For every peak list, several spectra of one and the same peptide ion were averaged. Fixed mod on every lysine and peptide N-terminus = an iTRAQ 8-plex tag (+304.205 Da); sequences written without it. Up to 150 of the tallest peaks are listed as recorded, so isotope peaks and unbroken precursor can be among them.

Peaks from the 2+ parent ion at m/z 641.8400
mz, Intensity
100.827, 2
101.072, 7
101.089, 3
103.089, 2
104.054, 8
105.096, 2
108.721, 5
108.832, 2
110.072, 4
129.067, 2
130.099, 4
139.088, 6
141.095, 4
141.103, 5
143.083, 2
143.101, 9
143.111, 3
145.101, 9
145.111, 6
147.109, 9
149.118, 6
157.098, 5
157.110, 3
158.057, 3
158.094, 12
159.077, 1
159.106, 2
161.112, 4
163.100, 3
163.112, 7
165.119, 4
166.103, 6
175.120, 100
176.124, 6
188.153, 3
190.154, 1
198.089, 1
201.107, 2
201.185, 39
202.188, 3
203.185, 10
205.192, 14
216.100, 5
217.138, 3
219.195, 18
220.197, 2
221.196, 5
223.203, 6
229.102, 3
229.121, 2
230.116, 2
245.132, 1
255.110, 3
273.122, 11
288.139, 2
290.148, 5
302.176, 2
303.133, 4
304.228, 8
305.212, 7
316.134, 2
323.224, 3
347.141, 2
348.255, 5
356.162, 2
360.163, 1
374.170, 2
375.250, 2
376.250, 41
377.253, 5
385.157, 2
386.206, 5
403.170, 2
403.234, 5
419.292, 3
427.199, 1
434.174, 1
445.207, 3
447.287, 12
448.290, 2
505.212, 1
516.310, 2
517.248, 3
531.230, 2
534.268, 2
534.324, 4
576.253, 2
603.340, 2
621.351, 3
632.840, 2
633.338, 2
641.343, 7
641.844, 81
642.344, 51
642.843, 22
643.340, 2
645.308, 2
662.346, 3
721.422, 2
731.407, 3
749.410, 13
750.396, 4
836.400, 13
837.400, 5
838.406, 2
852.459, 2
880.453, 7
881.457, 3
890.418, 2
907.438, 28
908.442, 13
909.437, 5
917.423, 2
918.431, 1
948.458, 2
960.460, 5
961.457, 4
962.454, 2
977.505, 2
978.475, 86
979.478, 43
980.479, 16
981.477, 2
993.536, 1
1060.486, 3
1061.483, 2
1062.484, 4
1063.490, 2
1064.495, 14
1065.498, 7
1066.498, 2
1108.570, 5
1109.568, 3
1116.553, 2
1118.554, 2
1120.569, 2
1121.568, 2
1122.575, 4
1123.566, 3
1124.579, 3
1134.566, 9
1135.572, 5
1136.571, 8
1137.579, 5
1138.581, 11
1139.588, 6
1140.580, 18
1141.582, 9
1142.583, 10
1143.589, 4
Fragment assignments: 175.120 (y1 +R); 290.148 (y2 +D); 403.234 (y3 +L); 534.268 (y4 +M); 662.346 (y5 +Q); 836.400 (y7 +SS); 907.438 (y8 +A); 376.250 (b1 +A); 447.287 (b2 +A); 534.324 (b3 +S); 621.351 (b4 +S); 749.410 (b5 +Q); 880.453 (b6 +M); 993.536 (b7 +L); 1108.570 (b8 +D); 157.110 (y1-H2O); 158.094 (y1-NH3); 273.122 (y2-NH3); 386.206 (y3-NH3); 517.248 (y4-NH3); 645.308 (y5-NH3); 890.418 (y8-NH3); 445.207 (y8-H2O++); 516.310 (b3-H2O); 603.340 (b4-H2O); 731.407 (b5-H2O); 348.255 (a1); 419.292 (a2); 721.422 (a5); 852.459 (a6); 632.840 (parent-H2O++); 633.338 (parent-NH3++); 641.844 (parent++); 303.133 (internal-SSQ); 347.141 (internal-SQM); 360.163 (internal-MLD); 374.170 (internal-ASSQ); 434.174 (internal-SSQM); 101.072 (Imm-Q); 104.054 (Imm-M); 305.212 (whole tag); 176.124 (y1 13C); 377.253 (b1 13C); 448.290 (b2 13C); 642.344 (parent++ 13C); 642.843 (parent++ 13C2); 643.340 (parent++ 13C3); 837.400 (y7 13C); 838.406 (y7 13C2); 881.457 (b6 13C); 908.442 (y8 13C); 909.437 (y8 13C2); 1109.568 (b8 13C)
Possible sequences:
1) AASSQMLDR (very high, 99%)
Modified residues: only the fixed ones
Explained intensity: 48%
Backbone bonds with an ion: 8 of 8
Residues whose order the peaks leave open: none

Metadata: Sample organism: Escherichia coli. Fragment ions were generated by HCD.